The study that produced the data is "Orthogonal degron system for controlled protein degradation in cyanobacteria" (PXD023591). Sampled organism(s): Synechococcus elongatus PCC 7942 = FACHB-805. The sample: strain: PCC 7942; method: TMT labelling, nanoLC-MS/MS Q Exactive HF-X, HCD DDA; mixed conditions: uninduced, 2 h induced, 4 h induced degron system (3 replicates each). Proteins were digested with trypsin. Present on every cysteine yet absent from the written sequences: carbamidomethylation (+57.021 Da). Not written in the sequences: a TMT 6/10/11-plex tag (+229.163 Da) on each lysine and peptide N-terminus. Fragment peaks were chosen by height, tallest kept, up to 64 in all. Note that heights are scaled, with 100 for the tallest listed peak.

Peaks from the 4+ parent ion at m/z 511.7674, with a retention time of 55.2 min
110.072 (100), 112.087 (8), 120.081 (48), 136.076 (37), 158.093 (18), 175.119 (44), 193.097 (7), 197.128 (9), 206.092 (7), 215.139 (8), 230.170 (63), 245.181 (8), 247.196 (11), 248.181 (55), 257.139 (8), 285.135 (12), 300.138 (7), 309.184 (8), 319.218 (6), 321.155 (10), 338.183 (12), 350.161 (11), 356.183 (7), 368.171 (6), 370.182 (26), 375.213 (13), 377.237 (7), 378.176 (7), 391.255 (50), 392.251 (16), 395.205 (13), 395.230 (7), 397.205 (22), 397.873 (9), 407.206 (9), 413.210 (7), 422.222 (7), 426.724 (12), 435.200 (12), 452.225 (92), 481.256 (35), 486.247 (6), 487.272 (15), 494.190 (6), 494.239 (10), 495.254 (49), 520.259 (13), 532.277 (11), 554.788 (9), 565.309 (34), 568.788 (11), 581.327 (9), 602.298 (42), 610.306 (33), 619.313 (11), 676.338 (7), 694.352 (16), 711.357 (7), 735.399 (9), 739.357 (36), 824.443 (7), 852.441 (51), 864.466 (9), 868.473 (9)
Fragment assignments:
y_1+: 175.119
y_2+: 338.183
y_3+: 395.205
y_4+: 452.225
y_5+: 565.309
y_6+: 694.352
b_3+: 487.272
b_4+: 602.298
b_5+: 739.357
b_5++: 370.182
b_6+: 852.441
b_6++: 426.724
b_7++: 495.254
b_8++: 568.788
b_9++: 619.313
b_9+++: 413.210
y_1-NH3+: 158.093
y_2-NH3+: 321.155
y_3-NH3+: 378.176
y_4-NH3+: 435.200
y_6-H2O+: 676.338
b_7-H2O++: 486.247
b_9-H2O++: 610.306
a_5+: 711.357
a_6+: 824.443
TL-H2O internal: 197.128
TL internal: 215.139
HF-CO internal: 257.139
HF internal: 285.135
imm(H): 110.072
imm(R-NH3): 112.087
imm(F): 120.081
imm(Y): 136.076
cleaved tag: 230.170
Peptide call: AADDHLHFTLELGGYR
Confidence: very strong
PTMs: only the fixed ones
Protein match: Single-stranded nucleic acid binding R3H (Synpcc7942_1618, Q31MS1)
Residues: 84-99
Taxon: Synechococcus elongatus
Stretches of unproven order: A1-D3